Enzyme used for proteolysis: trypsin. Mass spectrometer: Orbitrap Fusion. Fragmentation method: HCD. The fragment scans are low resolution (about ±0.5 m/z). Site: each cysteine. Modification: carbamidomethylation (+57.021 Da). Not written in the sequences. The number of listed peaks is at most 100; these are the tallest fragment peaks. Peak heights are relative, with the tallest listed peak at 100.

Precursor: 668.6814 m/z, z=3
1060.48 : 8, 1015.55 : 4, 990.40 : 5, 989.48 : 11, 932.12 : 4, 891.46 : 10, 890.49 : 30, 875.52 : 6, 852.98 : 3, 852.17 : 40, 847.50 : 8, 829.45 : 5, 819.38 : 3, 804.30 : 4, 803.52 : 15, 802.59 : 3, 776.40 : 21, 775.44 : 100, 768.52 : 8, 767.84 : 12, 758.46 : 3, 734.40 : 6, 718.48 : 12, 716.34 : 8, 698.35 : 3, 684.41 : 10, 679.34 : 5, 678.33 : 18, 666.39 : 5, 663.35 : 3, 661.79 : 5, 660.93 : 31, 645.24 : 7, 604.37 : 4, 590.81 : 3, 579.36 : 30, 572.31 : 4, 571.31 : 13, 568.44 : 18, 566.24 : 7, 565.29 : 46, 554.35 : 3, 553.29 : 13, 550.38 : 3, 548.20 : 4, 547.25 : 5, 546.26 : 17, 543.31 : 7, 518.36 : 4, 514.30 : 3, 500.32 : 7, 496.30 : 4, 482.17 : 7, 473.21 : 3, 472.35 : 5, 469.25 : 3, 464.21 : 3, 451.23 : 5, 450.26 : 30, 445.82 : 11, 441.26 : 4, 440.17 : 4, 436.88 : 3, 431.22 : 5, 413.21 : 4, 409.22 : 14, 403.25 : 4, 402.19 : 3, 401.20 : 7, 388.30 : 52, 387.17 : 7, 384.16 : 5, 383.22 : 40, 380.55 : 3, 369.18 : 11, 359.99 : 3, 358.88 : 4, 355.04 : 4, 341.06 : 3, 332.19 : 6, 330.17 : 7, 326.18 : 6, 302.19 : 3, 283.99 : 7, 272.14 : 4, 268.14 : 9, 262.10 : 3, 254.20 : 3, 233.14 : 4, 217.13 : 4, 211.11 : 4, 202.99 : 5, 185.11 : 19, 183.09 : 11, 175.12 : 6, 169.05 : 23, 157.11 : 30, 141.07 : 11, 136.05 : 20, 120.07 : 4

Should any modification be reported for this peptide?
No, nothing to report.

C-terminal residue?
Arginine [R].

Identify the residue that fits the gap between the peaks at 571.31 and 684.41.
A difference of 113.10 is observed; it matches leucine or isoleucine (L/I), residue mass 113.08.

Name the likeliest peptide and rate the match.
AISELGIYPAVDPLDSTSR
Estimated probability: 0.99

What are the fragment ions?
136.05 immonium Y, 157.11 a2 or y1-H2O, 175.12 y1, 185.11 b2, 254.20 b3-H2O, 262.10 y2, 272.14 b3, 383.22 b4-H2O, 384.16 b4-H2O 13C, 388.30 y7++, 401.20 b4, 445.82 y8++, 450.26 y4, 451.23 y4 13C, 496.30 b5-H2O, 514.30 b5, 553.29 b6-H2O, 554.35 b6-H2O 13C, 565.29 y5, 566.24 y5 13C, 571.31 b6, 572.31 b6 13C, 579.36 y11++, 660.93 y12++, 666.39 b7-H2O, 678.33 y6, 679.34 y6 13C, 684.41 b7, 775.44 y7, 776.40 y7 13C, 829.45 b8-H2O, 847.50 b8, 890.49 y8, 891.46 y8 13C, 989.48 y9, 990.40 y9 13C, 1015.55 b10, 1060.48 y10

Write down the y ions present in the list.
y1, y2, y4, y5, y6, y7, y8, y9, y10, y11 and y12.

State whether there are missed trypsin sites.
No missed cleavages.

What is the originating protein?
ATP synthase subunit beta (atpD, A0A147J474, Sphingomonas sanguinis), residues 351 to 369 (shared; other genes: 1).